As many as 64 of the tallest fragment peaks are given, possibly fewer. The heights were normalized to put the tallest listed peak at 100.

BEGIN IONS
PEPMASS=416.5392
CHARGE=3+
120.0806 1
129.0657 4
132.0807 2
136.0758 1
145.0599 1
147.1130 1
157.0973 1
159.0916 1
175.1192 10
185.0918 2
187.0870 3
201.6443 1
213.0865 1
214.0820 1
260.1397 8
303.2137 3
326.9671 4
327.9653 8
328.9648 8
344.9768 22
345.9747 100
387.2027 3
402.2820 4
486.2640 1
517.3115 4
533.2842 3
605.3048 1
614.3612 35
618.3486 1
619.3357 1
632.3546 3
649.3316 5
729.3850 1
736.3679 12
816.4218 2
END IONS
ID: TWGSSDPDVKR 0.99
Mods: none; Calculated mass: 1246.5942 Da; Mass error: +1.2 ppm; Matched intensity: 27%; Taxon: Trichoplusia ni; Stretches of unproven order: T1-S4
Annotated peaks: 175.1192 -> y1 | 303.2137 -> y2 | 402.2820 -> y3 | 201.6443 -> y3^2+ | 517.3115 -> y4 | 614.3612 -> y5 | 729.3850 -> y6 | 816.4218 -> y7 | 260.1397 -> a2 | 159.0916 -> imm W

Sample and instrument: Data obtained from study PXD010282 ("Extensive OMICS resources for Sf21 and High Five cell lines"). Species listed for the study: Spodoptera frugiperda and Trichoplusia ni. Recorded for this sample: strain: High Five; material: cells; extract: tryptic peptides, high pH reversed-phase prefractionated; method: MaxQuant Andromeda peak list, HCD FTMS. The peptides come from proteins digested with trypsin. Note that fragments of known charge are reported as if singly charged.